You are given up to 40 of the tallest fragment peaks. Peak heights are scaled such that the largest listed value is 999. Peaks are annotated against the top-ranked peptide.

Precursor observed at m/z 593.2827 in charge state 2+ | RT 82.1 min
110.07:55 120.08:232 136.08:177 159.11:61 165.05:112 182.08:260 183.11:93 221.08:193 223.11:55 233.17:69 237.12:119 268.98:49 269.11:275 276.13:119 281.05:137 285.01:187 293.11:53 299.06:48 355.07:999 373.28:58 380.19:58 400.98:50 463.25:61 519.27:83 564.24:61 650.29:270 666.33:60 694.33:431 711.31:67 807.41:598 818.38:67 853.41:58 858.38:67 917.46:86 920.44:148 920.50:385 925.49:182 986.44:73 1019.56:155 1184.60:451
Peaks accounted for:
182.08  y(1) +Y
269.11  y(2) +S
276.13  b(2) +FQ
650.29  b(5) +YPN
818.38  b(7) +PA
917.46  b(8) +V
380.19  int PNPA
120.08  imm. F
136.08  imm. Y
Candidates:
  FQYPNPAVSY - near certain
Modified residues: none | Error: +0.5 ppm | Intensity explained: 23% | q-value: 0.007 | Protein: HEAT repeat-containing protein 5A (HEATR5A, Q86XA9) | Protein positions: 1880-1889 | Precursor neutral mass: 1184.551 Da | Residues the ladder does not order: F1-Q2, Y3-N5, P6-A7

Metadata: Sample: Homo sapiens. Sample details: material: primary tumor tissue (colon); clinical group: colorectal adenocarcinoma; extract: HLA class I peptides (W6/32 immunoprecipitation). The samples were not digested with a protease. What were the spectra measured on? Orbitrap Ascend.